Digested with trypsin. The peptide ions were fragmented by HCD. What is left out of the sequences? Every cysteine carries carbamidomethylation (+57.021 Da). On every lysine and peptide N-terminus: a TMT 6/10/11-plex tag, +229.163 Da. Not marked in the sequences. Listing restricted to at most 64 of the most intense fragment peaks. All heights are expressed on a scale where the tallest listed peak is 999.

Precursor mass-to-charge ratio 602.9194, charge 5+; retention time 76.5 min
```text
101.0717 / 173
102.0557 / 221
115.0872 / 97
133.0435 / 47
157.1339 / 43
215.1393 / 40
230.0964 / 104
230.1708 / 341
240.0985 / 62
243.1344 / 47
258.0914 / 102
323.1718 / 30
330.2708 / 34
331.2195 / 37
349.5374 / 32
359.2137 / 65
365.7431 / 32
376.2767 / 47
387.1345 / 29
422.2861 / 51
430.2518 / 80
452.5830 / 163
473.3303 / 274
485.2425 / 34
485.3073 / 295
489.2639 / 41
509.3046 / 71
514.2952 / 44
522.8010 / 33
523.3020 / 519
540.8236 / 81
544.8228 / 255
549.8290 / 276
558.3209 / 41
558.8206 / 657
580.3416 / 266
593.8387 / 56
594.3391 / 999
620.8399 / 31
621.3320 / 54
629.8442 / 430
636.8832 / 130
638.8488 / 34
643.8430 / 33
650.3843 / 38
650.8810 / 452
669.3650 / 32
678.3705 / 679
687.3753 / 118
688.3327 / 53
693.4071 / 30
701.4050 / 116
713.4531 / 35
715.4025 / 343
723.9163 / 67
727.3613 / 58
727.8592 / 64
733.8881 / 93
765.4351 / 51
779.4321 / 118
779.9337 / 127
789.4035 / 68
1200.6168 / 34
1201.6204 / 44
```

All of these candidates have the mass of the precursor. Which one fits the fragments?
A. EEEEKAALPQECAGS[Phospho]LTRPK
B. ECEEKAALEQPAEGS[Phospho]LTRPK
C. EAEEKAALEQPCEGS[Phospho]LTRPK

C, that is, EAEEKAALEQPCEGS[Phospho]LTRPK. b and y ions matched in the spectrum: 5 for A, 5 for B and 15 for C.

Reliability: firm
Labelled peaks: 376.2767 (y1) | 473.3303 (y2) | 365.7431 (y4²⁺) | 422.2861 (y5²⁺) | 727.3613 (y10²⁺) | 485.2425 (y10³⁺) | 359.2137 (b1) | 430.2518 (b2) | 688.3327 (b4) | 523.3020 (b5²⁺) | 558.8206 (b6²⁺) | 594.3391 (b7²⁺) | 650.8810 (b8²⁺) | 715.4025 (b9²⁺) | 779.4321 (b10²⁺) | 713.4531 (y4-NH3) | 485.3073 (y7-H3PO4²⁺) | 549.8290 (y8-H3PO4²⁺) | 629.8442 (y9-H3PO4²⁺) | 678.3705 (y10-H3PO4²⁺) | 514.2952 (b5-H2O²⁺) | 331.2195 (a1) | 215.1393 (LT internal) | 230.0964 (PC-CO internal) | 243.1344 (LE internal) | 258.0914 (PC internal) | 387.1345 (PCE internal) | 101.0717 (Imm-Q) | 102.0557 (Imm-E) | 133.0435 (Imm-C(cam)) | 230.1708 (tag ion) | 727.8592 (y10²⁺ 13C) | 779.9337 (b10²⁺ 13C)